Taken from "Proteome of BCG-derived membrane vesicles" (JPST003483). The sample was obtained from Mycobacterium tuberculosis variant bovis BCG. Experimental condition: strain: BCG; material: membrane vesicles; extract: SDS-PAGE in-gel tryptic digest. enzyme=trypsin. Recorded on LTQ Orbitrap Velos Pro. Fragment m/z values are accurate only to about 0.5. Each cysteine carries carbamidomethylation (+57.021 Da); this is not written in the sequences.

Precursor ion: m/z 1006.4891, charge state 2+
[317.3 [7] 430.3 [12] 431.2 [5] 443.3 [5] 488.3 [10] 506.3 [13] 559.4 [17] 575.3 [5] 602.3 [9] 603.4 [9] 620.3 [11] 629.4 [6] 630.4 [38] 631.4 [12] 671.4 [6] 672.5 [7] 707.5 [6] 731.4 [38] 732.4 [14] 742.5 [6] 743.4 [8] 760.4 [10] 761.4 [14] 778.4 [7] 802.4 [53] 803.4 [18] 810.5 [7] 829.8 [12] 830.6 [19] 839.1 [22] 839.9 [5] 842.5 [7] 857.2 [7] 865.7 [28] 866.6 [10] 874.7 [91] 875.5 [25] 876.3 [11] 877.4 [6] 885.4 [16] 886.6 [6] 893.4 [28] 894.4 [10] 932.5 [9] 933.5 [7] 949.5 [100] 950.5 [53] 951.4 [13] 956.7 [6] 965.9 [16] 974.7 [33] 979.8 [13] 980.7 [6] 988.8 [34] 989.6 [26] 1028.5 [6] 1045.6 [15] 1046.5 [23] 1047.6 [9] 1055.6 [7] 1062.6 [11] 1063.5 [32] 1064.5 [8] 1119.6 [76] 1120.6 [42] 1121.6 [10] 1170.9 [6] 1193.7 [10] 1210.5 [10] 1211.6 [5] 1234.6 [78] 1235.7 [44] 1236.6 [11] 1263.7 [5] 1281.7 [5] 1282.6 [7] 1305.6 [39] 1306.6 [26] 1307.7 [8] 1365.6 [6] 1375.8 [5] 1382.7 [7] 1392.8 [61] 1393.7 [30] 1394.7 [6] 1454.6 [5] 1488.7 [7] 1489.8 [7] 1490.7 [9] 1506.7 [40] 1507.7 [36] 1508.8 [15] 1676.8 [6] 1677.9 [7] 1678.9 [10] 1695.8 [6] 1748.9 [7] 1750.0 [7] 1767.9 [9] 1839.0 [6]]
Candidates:
1) TYAGLNSADGIM[+15.9949]ATAELAAR | 99%
Modifications: oxidation on M12; Formula: C84H138N24O31S; Monoisotopic mass: 2010.9681 Da; Precursor mass error: -2.2 ppm; Intensity explained: 69%; Bonds covered: 16 of 19; Observed mass: 2010.964 Da; Order taken from the database: T1-Y2, A18-R20
Ion assignments: 317.3 y3 | 430.3 y4 | 488.3 b5-H2O | 506.3 b5 | 559.4 y5 | 602.3 b6-H2O | 620.3 b6 | 630.4 y6 | 631.4 y6 iso1 | 707.5 b7 | 731.4 y7 | 732.4 y7 iso1 | 760.4 b8-H2O | 761.4 b8-NH3 | 778.4 b8 | 802.4 y8 | 803.4 y8 iso1 | 810.5 y16^2 | 839.1 y17^2 | 874.7 y18^2 | 893.4 b9 | 894.4 b9 iso1 | 932.5 y9-NH3 or b10-H2O | 949.5 y9 | 1045.6 y10-NH3 or b11-H2O | 1046.5 b11-NH3 | 1047.6 b11-NH3 iso1 | 1062.6 y10 | 1063.5 b11 | 1064.5 b11 iso1 | 1119.6 y11 | 1120.6 y11 iso1 | 1210.5 b12 | 1211.6 b12 iso1 | 1234.6 y12 | 1235.7 y12 iso1 | 1263.7 b13-H2O | 1281.7 b13 | 1305.6 y13 | 1306.6 y13 iso1 | 1365.6 b14-NH3 | 1375.8 y14-NH3 | 1382.7 b14 | 1392.8 y14 | 1393.7 y14 iso1 | 1488.7 y15-H2O | 1489.8 y15-NH3 | 1506.7 y15 | 1507.7 y15 iso1 | 1676.8 y17 | 1677.9 b17-H2O | 1695.8 b17 | 1748.9 b18-H2O | 1750.0 b18-H2O iso1